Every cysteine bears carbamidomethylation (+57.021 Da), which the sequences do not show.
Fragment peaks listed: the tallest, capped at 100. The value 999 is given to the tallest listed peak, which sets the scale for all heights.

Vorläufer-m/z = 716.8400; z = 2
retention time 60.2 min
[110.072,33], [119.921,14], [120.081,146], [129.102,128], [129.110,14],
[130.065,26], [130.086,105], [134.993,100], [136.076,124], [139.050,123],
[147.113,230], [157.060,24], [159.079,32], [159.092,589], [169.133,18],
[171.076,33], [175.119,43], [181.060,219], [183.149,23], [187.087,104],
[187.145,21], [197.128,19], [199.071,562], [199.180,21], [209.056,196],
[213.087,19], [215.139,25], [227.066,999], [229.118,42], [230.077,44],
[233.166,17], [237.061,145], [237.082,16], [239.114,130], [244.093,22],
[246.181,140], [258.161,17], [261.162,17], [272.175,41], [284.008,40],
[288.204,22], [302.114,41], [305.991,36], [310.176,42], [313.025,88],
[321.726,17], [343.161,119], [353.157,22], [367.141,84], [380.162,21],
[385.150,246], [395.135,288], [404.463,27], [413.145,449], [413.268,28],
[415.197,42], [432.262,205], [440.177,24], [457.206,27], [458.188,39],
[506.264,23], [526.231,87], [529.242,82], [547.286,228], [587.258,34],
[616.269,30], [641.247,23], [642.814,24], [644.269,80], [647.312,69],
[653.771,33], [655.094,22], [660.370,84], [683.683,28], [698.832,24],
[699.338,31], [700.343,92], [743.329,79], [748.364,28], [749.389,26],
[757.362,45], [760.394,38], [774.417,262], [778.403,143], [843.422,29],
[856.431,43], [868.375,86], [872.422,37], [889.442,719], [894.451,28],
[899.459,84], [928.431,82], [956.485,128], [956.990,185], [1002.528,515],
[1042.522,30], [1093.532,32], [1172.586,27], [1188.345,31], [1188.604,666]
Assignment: [Acetyl]-DSWLDNIDWVK, probability 99%
PTMs: acetylation on the N-terminus
Molecular formula: C66H93N15O21
Monoisotopic mass: 1431.6670 Da
Error: -1.1 ppm
Share of listed intensity explained: 55%
Cleavages seen: 9 of 10
From protein: CD2 antigen cytoplasmic tail-binding protein 2 (CD2BP2, O95400)
Residues: 117-127
Protein's organism: Homo sapiens
Residues whose order the peaks leave open: D1-S2
Peak labels: 147.11 -> y1, 246.18 -> y2, 432.26 -> y3, 547.29 -> y4, 660.37 -> y5, 774.42 -> y6, 889.44 -> y7, 1002.53 -> y8, 1188.60 -> y9, 129.10 -> y1-H2O, 130.09 -> y1-NH3, 872.42 -> y7-NH3, 227.07 -> b2-H2O, 413.15 -> b3-H2O, 526.23 -> b4-H2O, 868.38 -> b7-H2O, 229.12 -> int. LD, 230.08 -> int. DN, 302.11 -> int. DW, 343.16 -> int. LDN, 415.20 -> int. WLD, 458.19 -> int. DNID, 529.24 -> int. WLDN, 159.09 -> Imm-W

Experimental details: Species sampled: Homo sapiens. The proteins had been digested by trypsin. The experiment used HCD for fragmentation.